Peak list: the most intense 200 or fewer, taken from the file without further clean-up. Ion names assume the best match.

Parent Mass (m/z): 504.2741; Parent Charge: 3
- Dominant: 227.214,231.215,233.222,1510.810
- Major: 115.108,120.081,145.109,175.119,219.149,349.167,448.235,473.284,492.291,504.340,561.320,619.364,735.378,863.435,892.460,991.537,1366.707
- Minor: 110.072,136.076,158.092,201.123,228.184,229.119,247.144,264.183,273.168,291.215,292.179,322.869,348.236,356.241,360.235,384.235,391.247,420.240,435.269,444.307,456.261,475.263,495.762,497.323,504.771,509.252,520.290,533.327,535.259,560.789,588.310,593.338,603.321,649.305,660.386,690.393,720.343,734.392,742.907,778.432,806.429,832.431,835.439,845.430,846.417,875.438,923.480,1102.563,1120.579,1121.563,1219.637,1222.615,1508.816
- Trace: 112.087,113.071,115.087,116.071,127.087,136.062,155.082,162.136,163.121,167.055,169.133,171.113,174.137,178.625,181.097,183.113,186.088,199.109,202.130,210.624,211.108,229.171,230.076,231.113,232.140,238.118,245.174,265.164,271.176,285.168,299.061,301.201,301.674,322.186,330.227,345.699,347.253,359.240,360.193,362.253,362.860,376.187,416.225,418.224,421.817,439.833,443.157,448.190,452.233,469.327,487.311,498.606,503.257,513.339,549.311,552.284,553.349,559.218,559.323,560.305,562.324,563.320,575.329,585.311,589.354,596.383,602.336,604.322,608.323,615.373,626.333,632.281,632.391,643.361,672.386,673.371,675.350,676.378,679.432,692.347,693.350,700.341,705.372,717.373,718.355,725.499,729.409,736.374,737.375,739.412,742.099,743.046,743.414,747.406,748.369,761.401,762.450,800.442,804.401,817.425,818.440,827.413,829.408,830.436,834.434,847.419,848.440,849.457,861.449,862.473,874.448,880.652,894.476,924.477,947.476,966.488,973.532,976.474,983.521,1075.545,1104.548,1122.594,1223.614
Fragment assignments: immonium R-NH3 (112.09); tag reporter (115.11); immonium F (120.08); tag ion (145.11); y1-NH3 (158.09); y1 (175.12); y2 (232.14); a1 (264.18); b1 (292.18); y4-NH3^2 (301.67); b2 (391.25); y6^2 (418.22); y3-NH3 (487.31); a3 (492.29); prec-NH3^3 (498.61); int(DDK(+144.10)) (503.26); b3 (520.29); y9-NH3^2 (552.28); y9^2 (560.79); y4-NH3 (602.34); b4 (619.36); b5 (676.38); y5-NH3 (717.37); y5 (734.39); y6-H2O (817.43); y6 (835.44); b7-H2O (874.45); y7-NH3 (875.44); b7 (892.46); y8-H2O (973.53); y8 (991.54); y9-H2O (1102.56); y9 (1120.58); y10 (1219.64); prec (1510.81)
Suggested sequence: (+144.10)-FVEVGTDDK(+144.10)GR - very strong, 99%
PTMs: an iTRAQ 4-plex tag on the N-terminus and an iTRAQ 4-plex tag on K9; Formula: C60[13C]6H107N17[15N]2O21; Precursor error: -1.7 ppm; Backbone bonds with an ion: 9 of 10; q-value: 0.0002; Protein: Nicotinate phosphoribosyltransferase (pncB, Q5F836); Neutral mass: 1509.800 Da; Residues the ladder does not order: D8-K9

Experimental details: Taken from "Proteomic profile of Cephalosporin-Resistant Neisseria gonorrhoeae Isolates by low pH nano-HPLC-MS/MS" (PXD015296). The analysed material came from Neisseria gonorrhoeae. The digest was prepared with trypsin. Note that the instrument was Q Exactive.